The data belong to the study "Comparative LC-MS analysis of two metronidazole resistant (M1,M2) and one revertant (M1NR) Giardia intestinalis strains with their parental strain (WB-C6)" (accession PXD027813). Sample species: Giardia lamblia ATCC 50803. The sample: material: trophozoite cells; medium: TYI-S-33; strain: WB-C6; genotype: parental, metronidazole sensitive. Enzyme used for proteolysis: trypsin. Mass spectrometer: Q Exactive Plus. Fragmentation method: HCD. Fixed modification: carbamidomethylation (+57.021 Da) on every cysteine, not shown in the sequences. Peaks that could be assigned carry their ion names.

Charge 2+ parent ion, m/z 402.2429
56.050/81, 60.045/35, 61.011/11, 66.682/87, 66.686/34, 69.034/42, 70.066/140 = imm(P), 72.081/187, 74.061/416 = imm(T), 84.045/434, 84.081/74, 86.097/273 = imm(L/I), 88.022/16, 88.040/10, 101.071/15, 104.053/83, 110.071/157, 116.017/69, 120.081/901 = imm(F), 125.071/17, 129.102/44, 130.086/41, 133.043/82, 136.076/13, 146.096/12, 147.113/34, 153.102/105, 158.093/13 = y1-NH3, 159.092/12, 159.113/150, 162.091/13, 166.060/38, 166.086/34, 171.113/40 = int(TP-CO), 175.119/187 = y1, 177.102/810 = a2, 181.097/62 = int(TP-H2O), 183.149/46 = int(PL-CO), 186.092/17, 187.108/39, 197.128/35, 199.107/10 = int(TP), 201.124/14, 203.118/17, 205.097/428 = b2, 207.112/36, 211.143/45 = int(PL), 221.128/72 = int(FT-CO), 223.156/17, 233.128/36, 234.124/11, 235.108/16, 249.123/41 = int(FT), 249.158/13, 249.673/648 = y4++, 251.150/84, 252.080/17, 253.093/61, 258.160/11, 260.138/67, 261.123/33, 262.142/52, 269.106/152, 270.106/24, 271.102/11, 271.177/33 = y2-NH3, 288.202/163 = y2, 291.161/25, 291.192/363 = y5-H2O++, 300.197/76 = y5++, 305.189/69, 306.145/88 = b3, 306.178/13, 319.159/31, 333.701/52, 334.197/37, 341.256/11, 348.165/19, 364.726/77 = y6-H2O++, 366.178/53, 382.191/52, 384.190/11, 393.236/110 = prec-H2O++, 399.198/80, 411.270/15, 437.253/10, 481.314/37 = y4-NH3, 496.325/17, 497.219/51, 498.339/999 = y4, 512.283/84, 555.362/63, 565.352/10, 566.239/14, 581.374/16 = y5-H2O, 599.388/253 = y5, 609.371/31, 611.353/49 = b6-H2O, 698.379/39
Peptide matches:
1) GFTPLLR (prob. 75%)
2) none of these (prob. 25%)
Another precursor seems to contribute: MHLDCTFSVLHDK/4 at m/z 401.44, with y1 147.113, b2 269.106, b3 382.191, y3 399.198, b4 497.219, y4 512.283, y6 698.379